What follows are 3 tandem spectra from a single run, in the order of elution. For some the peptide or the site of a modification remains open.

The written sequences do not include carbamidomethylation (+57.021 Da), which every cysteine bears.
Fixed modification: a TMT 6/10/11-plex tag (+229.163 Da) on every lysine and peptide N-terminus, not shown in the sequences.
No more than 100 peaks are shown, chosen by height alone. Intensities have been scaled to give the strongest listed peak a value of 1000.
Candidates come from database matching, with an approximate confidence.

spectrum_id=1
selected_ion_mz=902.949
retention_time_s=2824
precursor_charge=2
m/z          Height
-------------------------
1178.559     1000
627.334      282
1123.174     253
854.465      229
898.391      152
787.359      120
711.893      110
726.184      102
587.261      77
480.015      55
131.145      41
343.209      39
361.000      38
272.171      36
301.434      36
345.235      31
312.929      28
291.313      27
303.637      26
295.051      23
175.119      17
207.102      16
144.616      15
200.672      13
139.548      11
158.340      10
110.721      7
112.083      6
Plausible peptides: {"GGPADPVDY(ph)LPAAPR": 0.90}
Peak labels: [(1178.559, "y10"), (627.334, "b5"), (131.145, "reporter ion"), (343.209, "y3"), (272.171, "y2"), (175.119, "y1")]

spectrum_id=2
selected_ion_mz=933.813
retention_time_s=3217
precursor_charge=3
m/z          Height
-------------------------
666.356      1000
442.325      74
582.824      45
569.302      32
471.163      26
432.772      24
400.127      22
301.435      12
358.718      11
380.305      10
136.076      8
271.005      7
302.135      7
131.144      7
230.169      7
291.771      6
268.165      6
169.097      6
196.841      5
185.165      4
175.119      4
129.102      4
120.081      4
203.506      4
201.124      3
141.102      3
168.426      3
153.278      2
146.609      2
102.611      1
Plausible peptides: {"VLPPEVADGGVVDSGVY(ph)AVPPPAER": 0.55}
Peak labels: [(666.356, "y6"), (442.325, "b2"), (569.302, "y5"), (471.163, "internal-GVY(ph)A"), (400.127, "internal-GVY(ph)"), (136.076, "Imm-Y"), (302.135, "internal-VDS"), (131.144, "reporter ion"), (230.169, "tag ion"), (268.165, "internal-AVP"), (169.097, "internal-PA"), (175.119, "y1"), (141.102, "internal-PA-CO")]

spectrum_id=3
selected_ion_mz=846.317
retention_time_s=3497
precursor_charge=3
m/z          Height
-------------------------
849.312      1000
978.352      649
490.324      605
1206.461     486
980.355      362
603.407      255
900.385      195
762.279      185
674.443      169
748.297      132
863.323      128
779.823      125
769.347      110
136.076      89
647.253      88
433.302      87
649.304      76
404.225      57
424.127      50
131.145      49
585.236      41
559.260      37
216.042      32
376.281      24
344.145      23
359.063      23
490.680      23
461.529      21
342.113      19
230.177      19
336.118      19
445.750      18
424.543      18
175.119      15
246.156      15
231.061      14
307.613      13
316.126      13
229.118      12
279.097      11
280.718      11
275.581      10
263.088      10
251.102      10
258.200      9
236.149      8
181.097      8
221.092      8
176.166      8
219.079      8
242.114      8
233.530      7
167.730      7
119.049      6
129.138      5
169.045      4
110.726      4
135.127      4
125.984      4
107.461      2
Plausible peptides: {"SMGY(ph)DDLDYGMMSDY(ph)GTAR": 0.99}
Peak labels: [(849.312, "y7"), (978.352, "b6"), (1206.461, "b8"), (980.355, "y8"), (762.279, "y6"), (748.297, "b4"), (863.323, "b5"), (136.076, "Imm-Y"), (647.253, "y5"), (404.225, "y4"), (131.145, "reporter ion"), (216.042, "Imm-Y(ph)"), (344.145, "internal-DDL"), (359.063, "internal-Y(ph)D"), (490.680, "y8++"), (336.118, "internal-DYG"), (175.119, "y1"), (246.156, "y2"), (231.061, "internal-DD"), (229.118, "internal-DL"), (279.097, "internal-DY"), (263.088, "internal-MM"), (251.102, "internal-DY-CO"), (221.092, "internal-YG"), (219.079, "internal-MS"), (129.138, "reporter ion")]

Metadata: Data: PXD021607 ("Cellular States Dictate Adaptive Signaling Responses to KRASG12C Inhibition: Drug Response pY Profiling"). Sample origin: Homo sapiens. Recorded for this sample: material: KRAS G12C lung cancer cell lines; genotype: KRAS G12C; extract: phosphotyrosine peptide enrichment (anti-pY-1000 and IMAC). The peptides result from digestion with trypsin. These spectra were measured on Q Exactive.